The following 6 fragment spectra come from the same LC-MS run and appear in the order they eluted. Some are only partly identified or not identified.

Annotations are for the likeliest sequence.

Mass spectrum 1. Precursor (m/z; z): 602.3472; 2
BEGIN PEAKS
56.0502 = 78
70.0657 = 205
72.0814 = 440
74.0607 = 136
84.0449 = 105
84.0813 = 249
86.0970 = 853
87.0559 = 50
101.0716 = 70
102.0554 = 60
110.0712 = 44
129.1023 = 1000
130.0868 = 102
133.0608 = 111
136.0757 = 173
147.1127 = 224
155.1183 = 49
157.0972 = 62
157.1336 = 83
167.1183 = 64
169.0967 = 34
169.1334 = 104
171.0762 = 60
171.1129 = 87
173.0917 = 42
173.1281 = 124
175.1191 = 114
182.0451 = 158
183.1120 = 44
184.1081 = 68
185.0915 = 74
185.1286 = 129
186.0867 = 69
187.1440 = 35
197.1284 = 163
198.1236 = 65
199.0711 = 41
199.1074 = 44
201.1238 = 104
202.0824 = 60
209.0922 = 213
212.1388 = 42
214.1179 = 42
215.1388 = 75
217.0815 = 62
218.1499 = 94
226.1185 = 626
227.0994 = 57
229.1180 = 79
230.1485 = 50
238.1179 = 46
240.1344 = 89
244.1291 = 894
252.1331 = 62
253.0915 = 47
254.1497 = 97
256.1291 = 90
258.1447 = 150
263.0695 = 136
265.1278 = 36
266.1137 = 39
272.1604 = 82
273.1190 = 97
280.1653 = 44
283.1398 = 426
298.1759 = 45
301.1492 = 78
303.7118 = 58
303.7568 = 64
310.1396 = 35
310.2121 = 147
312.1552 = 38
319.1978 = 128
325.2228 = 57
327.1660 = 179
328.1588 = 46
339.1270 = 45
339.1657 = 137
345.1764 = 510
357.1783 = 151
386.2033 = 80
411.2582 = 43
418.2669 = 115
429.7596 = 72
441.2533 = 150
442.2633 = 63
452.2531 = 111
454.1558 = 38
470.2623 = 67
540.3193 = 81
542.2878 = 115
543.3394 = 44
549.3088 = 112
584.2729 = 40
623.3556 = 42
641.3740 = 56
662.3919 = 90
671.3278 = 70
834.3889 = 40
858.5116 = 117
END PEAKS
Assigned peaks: 129.1023 (y1-H2O+) | 244.1291 (b2+) | 86.0970 (imm(L/I)) | 226.1185 (b2-H2O+) | 345.1764 (b3+) | 72.0814 (imm(V)) | 84.0813 (imm(K-NH3)) | 147.1127 (y1+) | 70.0657 (imm(P)) | 327.1660 (b3-H2O+) | 441.2533 (internal-PVIM) | 310.2121 (internal-PVI) | 74.0607 (imm(T)) | 319.1978 (y3+) | 858.5116 (y8+) | 418.2669 (y4+) | 549.3088 (y5+) | 201.1238 (y2-NH3+) | 130.0868 (y1-NH3+) | 254.1497 (internal-VTA-H2O) | 218.1499 (y2+) | 662.3919 (y6+) | 272.1604 (internal-VTA) | 540.3193 (internal-PVIMV) | 429.7596 (y8++) | 227.0994 (b2-NH3+) | 298.1759 (internal-TPV) | 280.1653 (internal-TPV-H2O) | 411.2582 (internal-TPVI)
Proposed sequence: DKTPVIMVTAK picked at isotope +1 [0.99]

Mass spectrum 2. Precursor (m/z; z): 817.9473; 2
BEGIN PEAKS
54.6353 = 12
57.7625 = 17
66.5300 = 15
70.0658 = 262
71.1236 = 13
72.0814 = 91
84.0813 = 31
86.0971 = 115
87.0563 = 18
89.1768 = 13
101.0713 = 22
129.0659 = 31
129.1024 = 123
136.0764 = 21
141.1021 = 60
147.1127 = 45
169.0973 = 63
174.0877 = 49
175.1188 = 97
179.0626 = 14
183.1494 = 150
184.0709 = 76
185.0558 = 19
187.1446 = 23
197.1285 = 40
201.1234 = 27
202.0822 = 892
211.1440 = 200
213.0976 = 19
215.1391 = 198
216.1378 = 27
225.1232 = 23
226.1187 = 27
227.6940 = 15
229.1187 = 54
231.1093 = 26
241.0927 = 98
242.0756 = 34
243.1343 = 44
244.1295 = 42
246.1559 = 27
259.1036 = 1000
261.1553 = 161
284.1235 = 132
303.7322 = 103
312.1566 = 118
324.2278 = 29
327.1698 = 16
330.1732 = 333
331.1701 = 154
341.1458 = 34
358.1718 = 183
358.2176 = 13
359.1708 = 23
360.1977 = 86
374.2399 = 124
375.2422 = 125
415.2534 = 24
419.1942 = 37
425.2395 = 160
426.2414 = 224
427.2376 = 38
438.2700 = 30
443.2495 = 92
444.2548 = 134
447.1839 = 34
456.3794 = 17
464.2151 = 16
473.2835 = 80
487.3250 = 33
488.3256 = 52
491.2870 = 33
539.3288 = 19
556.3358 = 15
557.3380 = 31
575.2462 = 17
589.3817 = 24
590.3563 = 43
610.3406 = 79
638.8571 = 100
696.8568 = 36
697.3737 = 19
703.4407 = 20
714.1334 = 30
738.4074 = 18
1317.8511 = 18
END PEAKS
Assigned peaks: 259.1036 (b3+) | 202.0822 (b2+) | 70.0658 (imm(P)) | 211.1440 (internal-PL) | 358.1718 (b4+) | 183.1494 (internal-PL-CO) | 86.0971 (imm(L/I)) | 638.8571 (y11++) | 241.0927 (b3-H2O+) | 175.1188 (y1+) | 72.0814 (imm(V)) | 360.1977 (y3+) | 473.2835 (y4+) | 610.3406 (y5+) | 184.0709 (b2-H2O+) | 174.0877 (a2+) | 244.1295 (internal-SGV) | 197.1285 (internal-VP) | 242.0756 (b3-NH3+) | 341.1458 (b4-NH3+) | 438.2700 (internal-PLLN) | 324.2278 (internal-PLL) | 226.1187 (internal-SGV-H2O) | 246.1559 (y2+) | 231.1093 (a3+) | 101.0713 (imm(Q)) | 185.0558 (b2-NH3+) | 738.4074 (y6+) | 87.0563 (a1+)
Proposed sequence: NSGVPLLNTQHLNAR picked at isotope +1 [0.99]

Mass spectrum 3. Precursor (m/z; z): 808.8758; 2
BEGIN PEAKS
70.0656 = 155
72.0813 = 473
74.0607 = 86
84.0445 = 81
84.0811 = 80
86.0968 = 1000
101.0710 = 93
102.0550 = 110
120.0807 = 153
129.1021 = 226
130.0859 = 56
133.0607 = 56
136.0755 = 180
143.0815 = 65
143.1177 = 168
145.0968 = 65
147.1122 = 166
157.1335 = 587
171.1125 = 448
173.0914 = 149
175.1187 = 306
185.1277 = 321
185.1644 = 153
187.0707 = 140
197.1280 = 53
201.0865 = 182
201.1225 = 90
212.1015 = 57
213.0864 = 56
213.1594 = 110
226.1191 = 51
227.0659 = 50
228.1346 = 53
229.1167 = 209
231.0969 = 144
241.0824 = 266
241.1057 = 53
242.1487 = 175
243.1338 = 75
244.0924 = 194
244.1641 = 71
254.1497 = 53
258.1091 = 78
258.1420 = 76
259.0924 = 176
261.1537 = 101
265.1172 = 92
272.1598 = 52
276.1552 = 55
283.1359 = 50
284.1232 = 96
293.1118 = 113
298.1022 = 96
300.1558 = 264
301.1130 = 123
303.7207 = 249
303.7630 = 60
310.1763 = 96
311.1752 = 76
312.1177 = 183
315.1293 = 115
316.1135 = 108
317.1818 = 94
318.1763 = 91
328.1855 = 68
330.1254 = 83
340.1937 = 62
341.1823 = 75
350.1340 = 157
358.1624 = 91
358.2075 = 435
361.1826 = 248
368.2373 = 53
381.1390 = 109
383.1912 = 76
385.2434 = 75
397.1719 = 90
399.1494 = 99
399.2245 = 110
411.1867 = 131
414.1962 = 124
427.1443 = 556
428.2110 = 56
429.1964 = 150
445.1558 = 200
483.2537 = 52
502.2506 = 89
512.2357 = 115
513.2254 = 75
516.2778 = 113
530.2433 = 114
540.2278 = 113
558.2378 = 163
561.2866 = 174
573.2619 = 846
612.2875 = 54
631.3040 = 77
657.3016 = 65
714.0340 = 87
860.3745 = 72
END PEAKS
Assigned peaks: 86.0968 (imm(L/I)) | 573.2619 (y5+) | 427.1443 (b4-H2O+) | 72.0813 (imm(V)) | 175.1187 (y1+) | 241.0824 (b2-H2O+) | 300.1558 (internal-ADL) | 361.1826 (y3+) | 445.1558 (b4+) | 312.1177 (b3-H2O+) | 259.0924 (b2+) | 558.2378 (b5+) | 70.0656 (imm(P)) | 429.1964 (internal-EADL) | 231.0969 (a2+) | 530.2433 (a5+) | 540.2278 (b5-H2O+) | 102.0550 (a1+) | 399.2245 (internal-ADLV) | 316.1135 (internal-EAD) | 399.1494 (internal-DPDA) | 298.1022 (internal-EAD-H2O) | 284.1232 (internal-PDA) | 74.0607 (imm(T)) | 330.1254 (b3+) | 84.0445 (imm(E-H2O)) | 860.3745 (y8+) | 328.1855 (internal-DLV) | 657.3016 (b6+) | 254.1497 (internal-VAT-H2O) | 272.1598 (internal-VAT)
Proposed sequence: EEADLVVATDPDADR picked at isotope +1 [0.99]

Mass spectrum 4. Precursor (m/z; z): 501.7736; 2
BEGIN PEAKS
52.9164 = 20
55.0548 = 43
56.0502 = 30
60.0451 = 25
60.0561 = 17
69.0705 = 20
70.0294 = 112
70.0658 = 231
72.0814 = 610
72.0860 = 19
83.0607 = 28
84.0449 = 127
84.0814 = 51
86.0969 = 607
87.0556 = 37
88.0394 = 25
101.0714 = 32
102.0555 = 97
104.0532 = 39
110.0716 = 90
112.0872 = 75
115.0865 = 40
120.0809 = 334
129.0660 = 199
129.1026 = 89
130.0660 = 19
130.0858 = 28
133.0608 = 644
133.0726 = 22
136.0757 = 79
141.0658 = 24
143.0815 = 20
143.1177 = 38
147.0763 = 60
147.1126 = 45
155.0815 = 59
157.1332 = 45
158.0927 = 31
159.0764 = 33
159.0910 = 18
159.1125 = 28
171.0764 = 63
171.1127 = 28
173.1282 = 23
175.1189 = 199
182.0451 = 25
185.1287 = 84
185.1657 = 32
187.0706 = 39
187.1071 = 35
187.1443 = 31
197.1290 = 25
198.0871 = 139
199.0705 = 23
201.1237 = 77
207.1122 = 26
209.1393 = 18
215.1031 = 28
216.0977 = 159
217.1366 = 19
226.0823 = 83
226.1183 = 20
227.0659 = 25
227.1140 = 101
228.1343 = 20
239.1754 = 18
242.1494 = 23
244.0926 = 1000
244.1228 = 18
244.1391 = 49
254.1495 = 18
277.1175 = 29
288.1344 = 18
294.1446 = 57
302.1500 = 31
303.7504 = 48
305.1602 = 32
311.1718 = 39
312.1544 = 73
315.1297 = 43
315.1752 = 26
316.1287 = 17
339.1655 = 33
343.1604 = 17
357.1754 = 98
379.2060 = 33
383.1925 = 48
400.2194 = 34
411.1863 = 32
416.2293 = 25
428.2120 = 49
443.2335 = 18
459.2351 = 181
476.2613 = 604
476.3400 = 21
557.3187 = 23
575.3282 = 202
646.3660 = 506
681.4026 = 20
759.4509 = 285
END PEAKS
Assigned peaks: 244.0926 (b2+) | 72.0814 (imm(V)) | 86.0969 (imm(L/I)) | 476.2613 (y4+) | 646.3660 (y6+) | 120.0809 (imm(F)) | 759.4509 (y7+) | 70.0658 (imm(P)) | 575.3282 (y5+) | 175.1189 (y1+) | 459.2351 (y4-NH3+) | 216.0977 (a2+) | 84.0449 (imm(Q-NH3)) | 357.1754 (b3+) | 185.1287 (internal-IA) | 226.0823 (b2-H2O+) | 112.0872 (imm(R-NH3)) | 155.0815 (internal-PG) | 428.2120 (b4+) | 157.1332 (internal-IA-CO) | 143.1177 (internal-AV-CO) | 400.2194 (a4+) | 379.2060 (y3+) | 339.1655 (b3-H2O+) | 305.1602 (y2-NH3+) | 101.0714 (imm(Q)) | 411.1863 (b4-NH3+) | 158.0927 (y1-NH3+) | 302.1500 (internal-PGF) | 171.1127 (internal-AV) | 315.1752 (y6-NH3++) | 197.1290 (internal-VP) | 227.0659 (b2-NH3+) | 88.0394 (a1+) | 242.1494 (internal-QI) | 254.1495 (internal-VPG)
Proposed sequence: N[Deamidated]QIAVPGFR [0.85] or NQ[Deamidated]IAVPGFR [0.10]
The fragments leave the site open.

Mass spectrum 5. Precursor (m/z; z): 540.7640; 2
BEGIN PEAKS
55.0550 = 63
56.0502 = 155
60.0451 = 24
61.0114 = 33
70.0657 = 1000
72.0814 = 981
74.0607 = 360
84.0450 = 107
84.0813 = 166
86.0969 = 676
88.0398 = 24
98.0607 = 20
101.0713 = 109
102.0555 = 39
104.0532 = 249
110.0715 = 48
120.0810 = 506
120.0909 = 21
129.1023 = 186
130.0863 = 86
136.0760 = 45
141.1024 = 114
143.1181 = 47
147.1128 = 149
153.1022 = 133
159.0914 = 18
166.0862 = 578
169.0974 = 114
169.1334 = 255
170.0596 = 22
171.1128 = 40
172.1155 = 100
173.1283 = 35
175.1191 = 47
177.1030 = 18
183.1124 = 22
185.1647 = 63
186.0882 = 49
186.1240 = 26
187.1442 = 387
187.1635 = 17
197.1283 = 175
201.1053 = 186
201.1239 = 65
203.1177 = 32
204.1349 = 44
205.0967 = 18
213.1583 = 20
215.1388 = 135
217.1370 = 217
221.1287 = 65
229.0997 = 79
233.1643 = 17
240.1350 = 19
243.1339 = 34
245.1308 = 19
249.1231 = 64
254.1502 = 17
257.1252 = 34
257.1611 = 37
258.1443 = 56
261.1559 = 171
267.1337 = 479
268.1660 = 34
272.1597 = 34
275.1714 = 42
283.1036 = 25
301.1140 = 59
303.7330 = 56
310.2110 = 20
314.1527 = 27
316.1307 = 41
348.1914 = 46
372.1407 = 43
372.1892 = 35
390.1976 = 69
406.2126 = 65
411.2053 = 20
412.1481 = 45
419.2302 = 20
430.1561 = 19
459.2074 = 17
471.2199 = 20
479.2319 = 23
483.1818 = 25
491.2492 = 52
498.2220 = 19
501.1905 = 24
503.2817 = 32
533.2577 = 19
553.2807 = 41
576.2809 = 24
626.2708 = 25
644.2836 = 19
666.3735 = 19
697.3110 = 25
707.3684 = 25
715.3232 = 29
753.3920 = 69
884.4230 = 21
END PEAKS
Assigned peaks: 72.0814 (imm(V)) | 86.0969 (imm(L/I)) | 166.0862 (y1+) | 120.0810 (imm(F)) | 267.1337 (y2+) | 187.1442 (a2+) | 74.0607 (a1+) | 197.1283 (b2-H2O+) | 215.1388 (b2+) | 101.0713 (imm(Q)) | 84.0450 (imm(E-H2O)) | 201.1239 (internal-VT) | 249.1231 (y2-H2O+) | 301.1140 (internal-DGQ) | 186.0882 (internal-GQ) | 143.1181 (internal-AV-CO) | 348.1914 (y3-H2O+) | 171.1128 (internal-AV) | 102.0555 (imm(E)) | 173.1283 (internal-VT-CO) | 243.1339 (internal-LE) | 257.1252 (internal-GQA) | 272.1597 (internal-AVT) | 715.3232 (b7+) | 626.2708 (b6-H2O+) | 697.3110 (b7-H2O+) | 88.0398 (imm(D)) | 183.1124 (internal-VT-H2O) | 419.2302 (y4-H2O+) | 498.2220 (b5-H2O+) | 430.1561 (internal-EDGQ) | 644.2836 (b6+) | 254.1502 (internal-AVT-H2O) | 459.2074 (b4+)
Proposed sequence: TLEDGQAVTF [0.99]

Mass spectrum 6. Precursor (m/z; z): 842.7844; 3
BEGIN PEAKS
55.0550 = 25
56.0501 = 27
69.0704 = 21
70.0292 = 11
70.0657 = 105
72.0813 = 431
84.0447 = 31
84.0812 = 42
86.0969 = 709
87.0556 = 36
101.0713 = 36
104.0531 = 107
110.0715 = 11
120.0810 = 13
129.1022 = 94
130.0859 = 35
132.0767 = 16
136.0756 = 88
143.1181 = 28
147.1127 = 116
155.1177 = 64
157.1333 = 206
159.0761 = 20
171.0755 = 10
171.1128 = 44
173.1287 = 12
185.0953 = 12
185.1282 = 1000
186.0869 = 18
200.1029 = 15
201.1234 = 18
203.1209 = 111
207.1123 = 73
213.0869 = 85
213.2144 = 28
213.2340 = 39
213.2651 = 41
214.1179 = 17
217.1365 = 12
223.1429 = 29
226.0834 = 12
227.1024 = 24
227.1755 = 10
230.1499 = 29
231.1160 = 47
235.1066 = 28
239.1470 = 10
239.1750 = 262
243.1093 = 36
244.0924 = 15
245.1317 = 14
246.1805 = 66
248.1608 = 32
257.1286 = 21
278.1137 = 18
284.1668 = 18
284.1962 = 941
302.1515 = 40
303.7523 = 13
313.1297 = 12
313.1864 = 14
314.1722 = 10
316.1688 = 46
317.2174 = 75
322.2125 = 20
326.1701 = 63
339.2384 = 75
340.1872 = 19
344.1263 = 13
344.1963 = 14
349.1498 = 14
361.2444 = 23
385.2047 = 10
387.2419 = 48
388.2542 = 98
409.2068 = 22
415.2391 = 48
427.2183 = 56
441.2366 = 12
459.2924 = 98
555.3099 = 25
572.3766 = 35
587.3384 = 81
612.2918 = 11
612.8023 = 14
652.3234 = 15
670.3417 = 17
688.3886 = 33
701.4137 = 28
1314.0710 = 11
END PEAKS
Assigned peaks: 185.1282 (b2+) | 284.1962 (b3+) | 86.0969 (imm(L/I)) | 72.0813 (imm(V)) | 157.1333 (a2+) | 147.1127 (y1+) | 203.1209 (internal-VM-CO) | 104.0531 (imm(M)) | 70.0657 (imm(P)) | 388.2542 (y4+) | 459.2924 (y5+) | 129.1022 (y1-H2O+) | 213.0869 (internal-PD) | 317.2174 (y3+) | 246.1805 (y2+) | 326.1701 (internal-PDL) | 427.2183 (internal-PDLT) | 387.2419 (a4+) | 415.2391 (b4+) | 231.1160 (internal-VM) | 171.1128 (internal-AV) | 84.0812 (imm(K-NH3)) | 302.1515 (internal-AVM) | 101.0713 (imm(Q)) | 87.0556 (imm(N)) | 572.3766 (y6+) | 130.0859 (y1-NH3+) | 84.0447 (imm(E-H2O)) | 230.1499 (y5++) | 143.1181 (internal-AV-CO) | 701.4137 (y7+) | 555.3099 (internal-PDLTK) | 186.0869 (internal-AN) | 670.3417 (internal-PDLTKD) | 214.1179 (internal-AAA) | 200.1029 (internal-QA) | 244.0924 (internal-DQ) | 313.1864 (internal-AAAV) | 344.1263 (internal-MPD) | 314.1722 (internal-AEI) | 385.2047 (internal-AEIA)
Proposed sequence: IAVMPDLTKDQIN[Deamidated]QANAEIAAAVK picked at isotope +1 [0.35] or IAVMPDLTKDQINQAN[Deamidated]AEIAAAVK picked at isotope +1 [0.25] or IAVMPDLTKDQINQANAEIAAAVK picked at isotope +2 [0.15] or IAVMPDLTKDQ[Deamidated]INQANAEIAAAVK picked at isotope +1 [0.10]
The extra dalton could be deamidation or an isotope peak.

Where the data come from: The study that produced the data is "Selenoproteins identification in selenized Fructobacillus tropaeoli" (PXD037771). The material is from Fructobacillus tropaeoli. Experimental condition: strain: CRL 2034; material: cell-free extract; medium: MRSf; time: 24 h growth; extract: size-exclusion chromatography selenium peak fraction, trypsin digest. The digesting enzyme was trypsin. Instrument = Q Exactive HF; fragmentation = HCD.